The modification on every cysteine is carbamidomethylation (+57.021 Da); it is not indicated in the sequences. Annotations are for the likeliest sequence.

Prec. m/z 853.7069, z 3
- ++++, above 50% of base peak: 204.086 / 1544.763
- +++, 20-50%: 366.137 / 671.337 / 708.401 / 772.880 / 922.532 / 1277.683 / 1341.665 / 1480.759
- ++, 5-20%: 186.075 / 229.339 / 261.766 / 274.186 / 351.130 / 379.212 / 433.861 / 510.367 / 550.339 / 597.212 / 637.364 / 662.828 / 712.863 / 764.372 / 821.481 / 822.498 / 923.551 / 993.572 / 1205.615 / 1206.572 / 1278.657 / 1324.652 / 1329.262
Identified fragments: y2 +VR 274.186; y5 +SYI 637.364; y6 +A 708.401; y7 +L 821.481; y8 +T 922.532; y9 +A 993.572; ox HexNAc-H2O 186.075; ox HexNAc 204.086; ox HexHexNAc 366.137; Y0++ 671.337; Y1++ 772.880; Y1 1544.763
Best match: M[Oxidation]SN[Glycan:HexNAc2Hex5]ATLASYIVR as its M+1 isotope
Confidence: 0.90
Close rivals: none in contention
PTMs: oxidation on M1 and an N-glycan of composition HexNAc2Hex5 on N3
Intensity explained: 56%
Bonds covered: 6 of 11
Observed mass: 2558.099 Da (M+1 peak)
Stretches of unproven order: M1-N3, S8-I10, V11-R12

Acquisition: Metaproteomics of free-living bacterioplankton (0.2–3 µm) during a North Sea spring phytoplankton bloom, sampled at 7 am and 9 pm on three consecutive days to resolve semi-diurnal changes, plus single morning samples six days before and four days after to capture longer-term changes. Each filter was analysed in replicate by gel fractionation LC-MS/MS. The sample: organism: bacterioplankton community (unclassified bacteria); material: seawater, 0.2-3 µm filter fraction (free-living bacteria); setting: coastal North Sea, 1 m depth, spring phytoplankton bloom; time: sampling day 7; time of day: 9 pm (late); fraction: gel slice 19. The proteins were cleaved with trypsin. Instrument = Q Exactive; fragmentation = HCD.